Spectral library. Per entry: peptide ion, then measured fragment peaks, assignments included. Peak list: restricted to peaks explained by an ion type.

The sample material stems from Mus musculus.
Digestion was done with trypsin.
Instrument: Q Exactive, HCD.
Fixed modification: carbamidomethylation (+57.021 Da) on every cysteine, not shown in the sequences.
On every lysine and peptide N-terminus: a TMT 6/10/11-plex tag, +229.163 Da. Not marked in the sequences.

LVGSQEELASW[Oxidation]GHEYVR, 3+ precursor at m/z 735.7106
101.072(12) Imm-Q
102.056(30) Imm-E
110.072(63) Imm-H
136.076(29) Imm-Y
158.093(6) y1-NH3
175.119(42) y1
195.088(7) int(GH)
230.171(100) whole tag
241.082(28) int(EE-H2O)
259.093(13) int(EE)
267.109(8) int(HE)
315.259(15) a1
343.255(41) b1
437.251(18) y3
442.324(33) b2
499.345(37) b3
525.244(6) y8^2
558.381(6) a4
566.295(16) y4
568.367(18) b4-H2O
586.377(34) b4
686.440(7) a5
696.425(9) b5-H2O
703.352(13) y5
714.436(37) b5
760.375(39) y6
815.479(6) a6
843.479(38) b6
944.525(9) a7
962.446(18) y7
972.520(51) b7
1049.481(29) y8
1085.606(7) b8
1120.518(24) y9
ID confidence: strong, 90%